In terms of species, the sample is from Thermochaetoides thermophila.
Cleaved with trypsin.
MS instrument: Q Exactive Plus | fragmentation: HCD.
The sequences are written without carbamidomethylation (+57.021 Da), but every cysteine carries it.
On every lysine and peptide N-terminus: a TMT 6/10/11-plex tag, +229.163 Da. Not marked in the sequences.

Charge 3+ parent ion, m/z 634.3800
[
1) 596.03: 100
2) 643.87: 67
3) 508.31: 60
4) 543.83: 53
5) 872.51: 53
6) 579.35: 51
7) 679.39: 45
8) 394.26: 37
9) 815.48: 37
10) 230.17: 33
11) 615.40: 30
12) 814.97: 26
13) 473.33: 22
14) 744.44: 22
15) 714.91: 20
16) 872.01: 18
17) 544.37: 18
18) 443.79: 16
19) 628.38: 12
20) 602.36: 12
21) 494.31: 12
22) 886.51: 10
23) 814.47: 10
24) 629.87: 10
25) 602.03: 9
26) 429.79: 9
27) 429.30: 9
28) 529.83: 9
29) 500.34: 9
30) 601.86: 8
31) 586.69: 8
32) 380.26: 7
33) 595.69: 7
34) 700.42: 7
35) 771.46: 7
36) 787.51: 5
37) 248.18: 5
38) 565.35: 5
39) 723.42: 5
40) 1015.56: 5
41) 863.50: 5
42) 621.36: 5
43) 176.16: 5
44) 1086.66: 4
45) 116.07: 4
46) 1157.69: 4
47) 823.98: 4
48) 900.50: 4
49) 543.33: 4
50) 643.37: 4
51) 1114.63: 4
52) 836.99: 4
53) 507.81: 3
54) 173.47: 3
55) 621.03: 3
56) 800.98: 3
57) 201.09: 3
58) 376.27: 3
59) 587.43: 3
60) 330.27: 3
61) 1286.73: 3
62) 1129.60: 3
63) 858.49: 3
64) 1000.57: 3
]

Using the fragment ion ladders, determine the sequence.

The precursor is at m/z 634.3800, its charge is 3+, and its neutral mass is 1900.118 Da.

y ladder, read from the C-terminal end, beginning with water plus a proton (19.018):
y1 116.07: +97.05 = P
y2 473.33: +357.26 = K(+229.16)
y3 544.37: +71.04 = A
y4 615.40: +71.03 = A
y5 744.44: +129.04 = E
y6 815.48: +71.04 = A
y8 1015.56: +200.08 = a gap (could be A + E, in either order)
y9 1114.63: +99.07 = V
Remainder from the last y ion to MH+: 786.50 = a gap, not read here

Start at 1.007 (a proton) and follow the b series from the N-terminus:
b1 587.43: +586.42 = K(+229.16) with the terminal +229.16
b3 787.51: +200.08 = a gap (could be A + E, in either order)
b? 1086.66: +299.15 = a gap (could be L/I + W, in either order)
b? 1157.69: +71.03 = A
b? 1286.73: +129.04 = E

Partial sequence: K[200.08 Da]V[200.08 Da]AEAAKP.

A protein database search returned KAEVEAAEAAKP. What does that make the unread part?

200.08 = AE (calculated 200.080)
200.08 = EA (calculated 200.080)
The whole peptide comes to 1900.124 Da, against 1900.118 measured.

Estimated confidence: 99%
Fragment matches:
116.07 → y1
201.09 → internal AE
230.17 → cleaved tag
394.26 → b3++
429.30 → internal AK
443.79 → b4++
473.33 → y2
500.34 → internal AAK
508.31 → b5++
543.83 → b6++
544.37 → y3
579.35 → b7++
587.43 → b1
615.40 → y4
628.38 → precursor-H2O+++
643.87 → b8++
679.39 → b9++
714.91 → b10++
744.44 → y5
787.51 → b3
815.48 → y6
1015.56 → y8
1086.66 → b6
1114.63 → y9
1157.69 → b7
1286.73 → b8